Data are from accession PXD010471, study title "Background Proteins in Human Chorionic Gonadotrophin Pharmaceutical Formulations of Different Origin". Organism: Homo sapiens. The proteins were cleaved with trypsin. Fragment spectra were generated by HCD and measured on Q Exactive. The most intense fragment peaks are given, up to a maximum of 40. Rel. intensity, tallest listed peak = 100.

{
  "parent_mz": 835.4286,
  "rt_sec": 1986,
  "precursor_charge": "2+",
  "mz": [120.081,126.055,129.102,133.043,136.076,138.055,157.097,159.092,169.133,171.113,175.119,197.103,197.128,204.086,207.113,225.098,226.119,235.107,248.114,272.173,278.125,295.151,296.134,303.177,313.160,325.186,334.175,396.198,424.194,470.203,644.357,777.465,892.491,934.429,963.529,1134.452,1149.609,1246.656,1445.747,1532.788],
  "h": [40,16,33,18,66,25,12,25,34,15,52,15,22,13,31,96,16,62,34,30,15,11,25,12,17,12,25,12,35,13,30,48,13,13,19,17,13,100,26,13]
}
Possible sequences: {"HSAQPWADFTLLGAR": "confident, 99%"}
Modifications: none; Chemical formula: C76H112N22O21; Monoisotopic mass: 1668.8372 Da; Matched intensity: 54%; From protein: Osteoclast-associated immunoglobulin-like receptor (OSCAR, Q8IYS5); Location: 174-188; Neutral mass: 1668.843 Da; Residues whose order the peaks leave open: F9-L12, G13-A14
Ion assignments: 120.08 -> imm(F) | 159.09 -> imm(W) | 171.11 -> int. LG | 175.12 -> y1 | 197.10 -> a2 | 225.10 -> b2 | 226.12 -> int. QP | 278.13 -> b3-H2O | 296.13 -> b3 | 303.18 -> y3 | 396.20 -> a4 | 424.19 -> b4 | 470.20 -> int. PWAD | 777.47 -> y7 | 892.49 -> y8 | 963.53 -> y9 | 1149.61 -> y10 | 1246.66 -> y11 | 1445.75 -> y13 | 1532.79 -> y14